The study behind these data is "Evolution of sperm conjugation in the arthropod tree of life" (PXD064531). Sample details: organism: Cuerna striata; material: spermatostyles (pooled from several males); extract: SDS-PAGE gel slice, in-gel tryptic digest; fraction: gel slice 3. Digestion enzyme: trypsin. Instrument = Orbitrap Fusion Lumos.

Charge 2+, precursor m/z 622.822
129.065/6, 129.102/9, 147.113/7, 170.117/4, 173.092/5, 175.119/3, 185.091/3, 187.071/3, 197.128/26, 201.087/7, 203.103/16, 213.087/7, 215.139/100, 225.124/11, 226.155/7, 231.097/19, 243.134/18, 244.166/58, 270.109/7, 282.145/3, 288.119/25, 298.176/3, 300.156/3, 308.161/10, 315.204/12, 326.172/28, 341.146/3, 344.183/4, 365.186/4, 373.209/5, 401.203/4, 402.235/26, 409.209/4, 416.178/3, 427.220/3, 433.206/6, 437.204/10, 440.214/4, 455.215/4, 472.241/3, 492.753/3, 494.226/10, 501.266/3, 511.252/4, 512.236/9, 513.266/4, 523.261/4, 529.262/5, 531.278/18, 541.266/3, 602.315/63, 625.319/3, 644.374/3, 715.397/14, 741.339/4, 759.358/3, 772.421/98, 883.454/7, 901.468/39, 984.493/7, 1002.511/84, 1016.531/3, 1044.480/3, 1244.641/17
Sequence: EITEGIAESAPK
Confidence: 99%
Chemical formula: C53H89N13O21 | Theoretical neutral mass: 1243.6296 Da | Explained intensity: 84% | Cleavages seen: 10 of 11 | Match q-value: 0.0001 | Observed mass: 1243.629 Da | Order not shown by the fragments: E1-I2
Labelled peaks:
- a2, 215.14
- y8, 772.42
- y10, 1002.51
- y6, 602.32
- y2, 244.17
- y9, 901.47
- b3-H2O, 326.17
- y4, 402.24
- internal TEG, 288.12
- internal TE, 231.10
- b2, 243.13
- y5, 531.28
- p, 1244.64
- internal TE-CO, 203.10
- y7, 715.40
- y3, 315.20
- b2-H2O, 225.12
- y1-H2O, 129.10
- b5-H2O, 512.24
- internal AE, 201.09
- y9-H2O, 883.45
- y1, 147.11
- y10-H2O, 984.49
- y2-H2O, 226.16
- internal TEG-H2O, 270.11
- internal TE-H2O, 213.09
- internal AE-CO, 173.09
- internal ITEG, 401.20
- b3, 344.18
- y5-H2O, 513.27
- b4-H2O, 455.22
- internal EG, 187.07
- internal EGI, 300.16
- y10-H2O++, 492.75
- internal EGI-H2O, 282.15
- b6-H2O, 625.32
- y3-NH3, 298.18